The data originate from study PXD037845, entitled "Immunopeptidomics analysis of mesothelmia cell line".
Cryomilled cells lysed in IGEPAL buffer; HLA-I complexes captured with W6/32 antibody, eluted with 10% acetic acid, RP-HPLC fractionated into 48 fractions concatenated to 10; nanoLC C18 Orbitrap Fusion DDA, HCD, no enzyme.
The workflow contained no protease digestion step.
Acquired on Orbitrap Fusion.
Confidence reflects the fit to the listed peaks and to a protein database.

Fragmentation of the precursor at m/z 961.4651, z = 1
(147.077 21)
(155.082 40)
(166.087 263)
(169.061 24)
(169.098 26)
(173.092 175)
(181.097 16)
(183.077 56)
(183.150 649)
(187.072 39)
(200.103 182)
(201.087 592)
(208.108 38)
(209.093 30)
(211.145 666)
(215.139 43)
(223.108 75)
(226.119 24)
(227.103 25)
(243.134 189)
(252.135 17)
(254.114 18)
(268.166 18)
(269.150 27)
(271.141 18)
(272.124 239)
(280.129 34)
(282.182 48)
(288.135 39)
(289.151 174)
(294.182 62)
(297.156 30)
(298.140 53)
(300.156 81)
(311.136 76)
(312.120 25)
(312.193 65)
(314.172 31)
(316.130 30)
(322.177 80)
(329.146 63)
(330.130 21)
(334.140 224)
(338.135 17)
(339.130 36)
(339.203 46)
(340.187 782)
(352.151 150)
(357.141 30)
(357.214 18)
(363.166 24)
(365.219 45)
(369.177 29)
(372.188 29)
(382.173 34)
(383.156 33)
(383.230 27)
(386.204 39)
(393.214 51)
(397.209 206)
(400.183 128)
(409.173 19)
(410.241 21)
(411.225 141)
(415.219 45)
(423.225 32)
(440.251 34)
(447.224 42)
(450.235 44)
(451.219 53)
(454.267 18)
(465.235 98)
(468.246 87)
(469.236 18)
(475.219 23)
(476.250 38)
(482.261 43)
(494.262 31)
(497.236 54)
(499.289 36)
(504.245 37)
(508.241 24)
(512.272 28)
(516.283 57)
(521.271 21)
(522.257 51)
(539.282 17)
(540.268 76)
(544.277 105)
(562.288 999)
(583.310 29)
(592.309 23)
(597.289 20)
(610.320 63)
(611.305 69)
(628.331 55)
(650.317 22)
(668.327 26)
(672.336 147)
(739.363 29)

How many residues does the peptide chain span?
9 residues in total.

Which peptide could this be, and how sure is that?
1. AEAQPLEGF, 99%

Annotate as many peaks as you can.
y5+ = 562.29; PLE internal = 340.19; b2+ = 201.09; y1+ = 166.09; b3+ = 272.12; y3-H2O+ = 334.14; PLEG internal = 397.21; a2+ = 173.09; y3+ = 352.15; y6-H2O+ = 672.34; b4+ = 400.18; y5-H2O+ = 544.28; y4+ = 465.24; QPLE internal = 468.25; LEG internal = 300.16; PLE-H2O internal = 322.18; EAQ-H2O internal = 311.14; y2+ = 223.11; EAQ internal = 329.15; b6+ = 610.32; b5+ = 497.24; QPL internal = 339.20; y4-H2O+ = 447.22; b4-H2O+ = 382.17; b4-NH3+ = 383.16; AQP internal = 297.16; b7+ = 739.36; a4+ = 372.19; b6-H2O+ = 592.31; AQPL internal = 410.24

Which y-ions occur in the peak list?
y1, y2, y3, y4 and y5.

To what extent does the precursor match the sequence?
The error is +2.7 ppm, given a calculated m/z of 961.4625.